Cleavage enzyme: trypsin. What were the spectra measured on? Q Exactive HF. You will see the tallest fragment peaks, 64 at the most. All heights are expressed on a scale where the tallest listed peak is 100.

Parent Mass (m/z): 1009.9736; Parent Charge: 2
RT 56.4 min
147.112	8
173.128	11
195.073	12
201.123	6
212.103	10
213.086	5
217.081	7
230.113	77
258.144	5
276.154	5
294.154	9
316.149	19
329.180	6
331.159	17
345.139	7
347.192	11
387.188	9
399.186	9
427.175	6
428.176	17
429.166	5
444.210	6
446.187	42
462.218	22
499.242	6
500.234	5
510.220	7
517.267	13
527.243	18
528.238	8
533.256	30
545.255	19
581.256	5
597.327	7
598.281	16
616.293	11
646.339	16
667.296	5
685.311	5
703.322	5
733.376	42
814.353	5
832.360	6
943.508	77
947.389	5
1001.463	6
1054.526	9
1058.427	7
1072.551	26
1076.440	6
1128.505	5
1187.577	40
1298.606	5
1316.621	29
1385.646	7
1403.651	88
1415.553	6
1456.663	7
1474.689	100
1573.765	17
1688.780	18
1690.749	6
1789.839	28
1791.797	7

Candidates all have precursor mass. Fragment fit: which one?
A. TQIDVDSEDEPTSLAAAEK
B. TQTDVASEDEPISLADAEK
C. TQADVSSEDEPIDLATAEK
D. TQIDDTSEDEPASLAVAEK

Candidate B: TQTDVASEDEPISLADAEK. In terms of matched b and y ions, the counts are 5 for A, 25 for B, 5 for C and 5 for D.

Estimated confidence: 99%
Matched peaks:
ion	m/z
y1	147.112
internal IS-CO	173.128
internal IS	201.123
b2-H2O	212.103
b2-NH3	213.086
internal TD	217.081
b2	230.113
y2-H2O	258.144
y2	276.154
internal TDV	316.149
y3-H2O	329.180
b3	331.159
internal QTD	345.139
y3	347.192
internal TDVA	387.188
b4-H2O	428.176
b4-NH3	429.166
y4-H2O	444.210
b4	446.187
y4	462.218
b5-H2O	527.243
y5	533.256
b5	545.255
internal PISLAD	597.327
b6-H2O	598.281
b6	616.293
y6	646.339
b7-H2O	685.311
b7	703.322
y7	733.376
b8-H2O	814.353
b8	832.360
y9	943.508
b9	947.389
parent-NH3 2+	1001.463
b10-H2O	1058.427
y10	1072.551
b10	1076.440
y11	1187.577
y12-H2O	1298.606
y12	1316.621
y13-H2O	1385.646
y13	1403.651
y14	1474.689
y15	1573.765
y16	1688.780
y17	1789.839